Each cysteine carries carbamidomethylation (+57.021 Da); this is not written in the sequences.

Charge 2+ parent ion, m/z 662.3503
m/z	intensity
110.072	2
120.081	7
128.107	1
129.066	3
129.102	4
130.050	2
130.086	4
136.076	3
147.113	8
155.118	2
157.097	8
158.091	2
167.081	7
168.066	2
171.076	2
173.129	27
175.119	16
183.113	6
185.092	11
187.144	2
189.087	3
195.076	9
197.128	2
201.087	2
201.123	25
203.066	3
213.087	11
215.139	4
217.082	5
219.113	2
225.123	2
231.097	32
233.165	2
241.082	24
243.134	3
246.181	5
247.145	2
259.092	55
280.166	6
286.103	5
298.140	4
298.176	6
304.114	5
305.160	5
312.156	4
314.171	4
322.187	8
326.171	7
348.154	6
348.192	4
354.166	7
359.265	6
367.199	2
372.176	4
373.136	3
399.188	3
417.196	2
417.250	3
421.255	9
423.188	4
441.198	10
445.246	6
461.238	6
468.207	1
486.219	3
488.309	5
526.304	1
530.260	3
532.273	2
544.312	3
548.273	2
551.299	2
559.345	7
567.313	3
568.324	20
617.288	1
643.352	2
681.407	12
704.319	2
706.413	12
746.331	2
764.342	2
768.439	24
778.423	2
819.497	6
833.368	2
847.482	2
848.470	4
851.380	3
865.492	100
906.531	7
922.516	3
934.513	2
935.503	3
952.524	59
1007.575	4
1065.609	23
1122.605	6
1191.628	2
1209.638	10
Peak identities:
120.081	F immonium
157.097	int(SP-28)
158.091	y1-17
167.081	int(SP-18)
173.129	int(IS-28)
175.119	y1
183.113	int(IS-18)
185.092	int(SP)
201.123	int(IS)
215.139	int(EI-28)
225.123	int(EI-18)
231.097	a2
241.082	b2-18
243.134	int(EI)
247.145	int(FV)
259.092	b2
280.166	int(ISP-18)
298.176	int(ISP)
305.160	y2-17
322.187	y2
348.192	int(SLF)
354.166	b3-18
372.176	b3
421.255	y3
441.198	b4-18
445.246	int(PSLF)
544.312	int(PSLFV)
551.299	y4-17
568.324	y4
681.407	y5
768.439	y6
847.482	y7-18
848.470	y7-17
865.492	y7
934.513	y8-18
935.503	y8-17
952.524	y8
1065.609	y9
Peptide call: EEISPSLFVFR
Match confidence: almost certain, 99%
Other candidates: nothing close
Mods: none; Molecular formula: C62H94N14O18; Precursor mass error: -0.8 ppm; Intensity explained: 70%; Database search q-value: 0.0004

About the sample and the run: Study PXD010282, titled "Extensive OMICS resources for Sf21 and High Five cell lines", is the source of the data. Species in the dataset: Spodoptera frugiperda and Trichoplusia ni. The sample: strain: Sf21; material: cells; extract: tryptic peptides, high pH reversed-phase prefractionated; method: MaxQuant Andromeda peak list, HCD FTMS. enzyme=trypsin. Note that fragments of known charge are reported as if singly charged.